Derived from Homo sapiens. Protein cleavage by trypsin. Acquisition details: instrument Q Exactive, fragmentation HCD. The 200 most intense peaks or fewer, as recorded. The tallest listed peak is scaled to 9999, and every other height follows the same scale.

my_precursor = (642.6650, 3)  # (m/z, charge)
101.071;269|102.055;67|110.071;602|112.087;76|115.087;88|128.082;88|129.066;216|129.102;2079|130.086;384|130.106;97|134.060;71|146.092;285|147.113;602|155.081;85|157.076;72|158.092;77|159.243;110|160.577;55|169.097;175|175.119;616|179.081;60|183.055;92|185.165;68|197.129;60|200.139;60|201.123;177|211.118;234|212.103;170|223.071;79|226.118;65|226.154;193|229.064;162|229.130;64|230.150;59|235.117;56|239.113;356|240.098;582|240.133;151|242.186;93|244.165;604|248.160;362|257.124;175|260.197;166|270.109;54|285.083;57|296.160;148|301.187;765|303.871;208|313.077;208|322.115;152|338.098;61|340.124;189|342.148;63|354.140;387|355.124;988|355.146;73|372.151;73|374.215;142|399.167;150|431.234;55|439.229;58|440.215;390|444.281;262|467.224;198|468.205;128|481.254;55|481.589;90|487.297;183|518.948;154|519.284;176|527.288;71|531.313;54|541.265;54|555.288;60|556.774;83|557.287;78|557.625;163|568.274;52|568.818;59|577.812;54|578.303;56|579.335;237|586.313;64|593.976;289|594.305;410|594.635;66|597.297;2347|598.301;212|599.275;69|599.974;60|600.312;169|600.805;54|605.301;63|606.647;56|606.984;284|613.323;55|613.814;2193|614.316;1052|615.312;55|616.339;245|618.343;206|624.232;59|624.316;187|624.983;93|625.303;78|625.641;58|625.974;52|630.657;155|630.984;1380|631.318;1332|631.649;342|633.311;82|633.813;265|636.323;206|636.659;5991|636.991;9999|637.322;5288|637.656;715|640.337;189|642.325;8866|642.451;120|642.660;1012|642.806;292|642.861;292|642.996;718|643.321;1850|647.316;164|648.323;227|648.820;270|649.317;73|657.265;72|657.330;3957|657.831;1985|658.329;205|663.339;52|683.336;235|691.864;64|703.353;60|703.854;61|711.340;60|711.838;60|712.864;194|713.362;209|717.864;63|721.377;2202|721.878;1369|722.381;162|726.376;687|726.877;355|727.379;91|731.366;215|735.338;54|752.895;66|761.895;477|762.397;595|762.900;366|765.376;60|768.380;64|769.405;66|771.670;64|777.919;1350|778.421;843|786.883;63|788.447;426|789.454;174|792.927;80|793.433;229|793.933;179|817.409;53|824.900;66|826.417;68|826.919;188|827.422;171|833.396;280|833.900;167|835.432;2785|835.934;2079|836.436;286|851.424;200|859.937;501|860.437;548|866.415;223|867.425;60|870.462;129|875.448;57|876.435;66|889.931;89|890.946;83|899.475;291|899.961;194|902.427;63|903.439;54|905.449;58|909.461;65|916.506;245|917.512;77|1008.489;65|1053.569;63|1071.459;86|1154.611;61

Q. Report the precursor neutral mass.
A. 1924.973 Da, calculated as (m/z − 1.00728) × 3.

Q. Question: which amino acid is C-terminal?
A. R, that is, arginine.

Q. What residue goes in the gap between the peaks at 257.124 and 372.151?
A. The spacing comes out at 115.027. That corresponds to aspartate (D), residue mass 115.027.

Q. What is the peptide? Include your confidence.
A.
1. QQDLKSPNQRDEIAGAR (0.99)

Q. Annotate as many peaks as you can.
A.
m/z 101.071: a1
m/z 102.055: immonium E
m/z 112.087: immonium R-NH3
m/z 129.066: int(AG)
m/z 158.092: y1-NH3
m/z 175.119: y1
m/z 212.103: int(PN)
m/z 229.130: a2
m/z 239.113: b2-H2O
m/z 240.098: b2-NH3
m/z 242.186: int(LK)
m/z 257.124: b2
m/z 354.140: b3-H2O
m/z 355.124: b3-NH3
m/z 355.146: b3-H2O iso1
m/z 372.151: b3
m/z 374.215: y4
m/z 467.224: b4-H2O
m/z 468.205: b4-NH3
m/z 487.297: y5
m/z 518.948: y14^3
m/z 519.284: y14^3 iso1
m/z 556.774: y10-NH3^2
m/z 557.287: y15^3
m/z 599.974: y16^3
m/z 605.301: y11-NH3^2
m/z 613.323: b5
m/z 613.814: y11^2
m/z 614.316: y11^2 iso1
m/z 616.339: y6
m/z 636.659: prec-H2O^3
m/z 636.991: prec-NH3^3
m/z 637.322: prec-NH3^3 iso1
m/z 637.656: prec-NH3^3 iso2
m/z 642.660: prec^3
m/z 642.996: prec^3 iso1
m/z 647.316: b11-NH3^2
m/z 648.323: y12-H2O^2
m/z 648.820: y12-NH3^2
m/z 649.317: y12-NH3^2 iso1
m/z 657.330: y12^2
m/z 657.831: y12^2 iso1
m/z 658.329: y12^2 iso2
m/z 683.336: b6-NH3
m/z 711.340: b12-H2O^2
m/z 711.838: b12-NH3^2
m/z 712.864: y13-NH3^2
m/z 713.362: y7-H2O
m/z 721.377: y13^2
m/z 721.878: y13^2 iso1
m/z 722.381: y13^2 iso2
m/z 731.366: y7
m/z 768.380: b13-NH3^2
m/z 769.405: y14-NH3^2
m/z 777.919: y14^2
m/z 778.421: y14^2 iso1
m/z 826.919: y15-NH3^2
m/z 827.422: y15-NH3^2 iso1
m/z 835.432: y15^2
m/z 835.934: y15^2 iso1
m/z 836.436: y15^2 iso2
m/z 876.435: b16^2
m/z 890.946: y16-NH3^2